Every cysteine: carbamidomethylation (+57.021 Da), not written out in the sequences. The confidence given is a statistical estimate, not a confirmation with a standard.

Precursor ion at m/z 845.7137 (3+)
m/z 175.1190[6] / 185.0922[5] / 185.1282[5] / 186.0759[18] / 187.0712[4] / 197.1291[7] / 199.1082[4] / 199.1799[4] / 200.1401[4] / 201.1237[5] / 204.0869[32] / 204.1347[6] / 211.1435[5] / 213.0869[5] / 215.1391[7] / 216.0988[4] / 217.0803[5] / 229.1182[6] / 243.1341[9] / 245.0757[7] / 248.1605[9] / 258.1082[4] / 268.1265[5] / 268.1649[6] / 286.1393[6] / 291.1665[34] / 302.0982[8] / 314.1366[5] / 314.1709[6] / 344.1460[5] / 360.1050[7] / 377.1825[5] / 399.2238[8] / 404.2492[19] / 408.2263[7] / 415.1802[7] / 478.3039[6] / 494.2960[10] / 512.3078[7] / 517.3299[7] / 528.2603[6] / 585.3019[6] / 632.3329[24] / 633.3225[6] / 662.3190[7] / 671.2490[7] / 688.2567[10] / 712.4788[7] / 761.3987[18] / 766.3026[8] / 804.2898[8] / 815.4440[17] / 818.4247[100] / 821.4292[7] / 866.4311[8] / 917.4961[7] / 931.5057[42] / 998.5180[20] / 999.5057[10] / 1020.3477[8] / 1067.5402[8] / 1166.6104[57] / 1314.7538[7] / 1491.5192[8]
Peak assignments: 204.1347 = y2, 258.1082 = b3, 291.1665 = y3, 302.0982 = internal GED, 344.1460 = internal DDL, 360.1050 = internal DED, 399.2238 = internal DLLG, 404.2492 = y4, 415.1802 = internal LGED, 517.3299 = y5, 688.2567 = b6, 761.3987 = y7, 818.4247 = y8, 931.5057 = y9, 1491.5192 = b13
Candidate: AADEDWDSELEDDLLGEDLLSGK
ID confidence: very likely, 90%
Formula: C107H163N25O46
Calculated monoisotopic mass: 2534.1184 Da
Error: +0.3 ppm
Source protein: RNA-binding protein 33 (RBM33, Q96EV2)
Observed mass: 2534.119 Da
Stretches of unproven order: A1-D3, E4-W6, D7-D13, E17-D18, G22-K23

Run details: In terms of species, the sample is from Homo sapiens. Conditions of this sample: strain: HEK293T; material: cells; treatment: paclitaxel (mitotic arrest); time: mitosis; medium: DMEM with 10% fetal bovine serum; extract: anti-FLAG immunoprecipitation, in-gel digest. The enzyme used for digestion was trypsin. Fragmentation was carried out by HCD, with Q Exactive HF as the instrument.